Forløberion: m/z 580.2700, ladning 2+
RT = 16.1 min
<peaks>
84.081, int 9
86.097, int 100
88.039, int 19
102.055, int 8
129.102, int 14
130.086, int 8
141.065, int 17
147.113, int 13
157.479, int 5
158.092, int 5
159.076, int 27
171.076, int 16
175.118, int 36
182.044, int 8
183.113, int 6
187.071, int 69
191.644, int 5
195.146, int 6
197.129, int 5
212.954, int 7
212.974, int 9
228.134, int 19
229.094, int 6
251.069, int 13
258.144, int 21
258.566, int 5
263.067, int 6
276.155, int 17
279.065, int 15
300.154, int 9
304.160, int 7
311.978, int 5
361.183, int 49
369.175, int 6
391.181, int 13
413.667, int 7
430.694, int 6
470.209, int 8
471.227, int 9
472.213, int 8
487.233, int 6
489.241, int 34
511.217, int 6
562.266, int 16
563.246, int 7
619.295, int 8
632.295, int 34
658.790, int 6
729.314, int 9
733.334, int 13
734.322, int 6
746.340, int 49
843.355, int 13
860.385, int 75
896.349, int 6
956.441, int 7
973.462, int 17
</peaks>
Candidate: GELNNE(me)QGER, probability 90%
Modified residues: methylation on E6
Chemical formula: C45H74N16O20
Calculated monoisotopic mass: 1158.5265 Da
Bonds covered: 8 of 9
Protein: Sodium/potassium-transporting ATPase subunit beta (ATP1B1, G3MWR4)
Protein's organism: Bos taurus
Observed mass: 1158.525 Da
Order not fixed by the main ion series: G1-E2
Ion assignments: imm L/I at 86.097, imm E at 102.055, y1-NH3 at 158.092, a2 at 159.076, y1 at 175.118, b2 at 187.071, int LN at 228.134, int NN at 229.094, b3 at 300.154, y2 at 304.160, y3 at 361.183, y7^2+ at 430.694, y4-H2O at 471.227, y4-NH3 at 472.213, y8^2+ at 487.233, y4 at 489.241, b5-NH3 at 511.217, y5 at 632.295, y6-NH3 at 729.314, y6 at 746.340, y7-NH3 at 843.355, y7 at 860.385, y8-NH3 at 956.441, y8 at 973.462

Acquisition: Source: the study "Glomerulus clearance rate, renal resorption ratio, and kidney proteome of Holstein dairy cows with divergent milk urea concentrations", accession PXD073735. This one is from Bos taurus. Experimental condition: strain: German Holstein; material: kidney cortex and medulla; medium: total mixed ration, 15% crude protein. Protease for the digest: trypsin. MS/MS acquired on Q Exactive HF.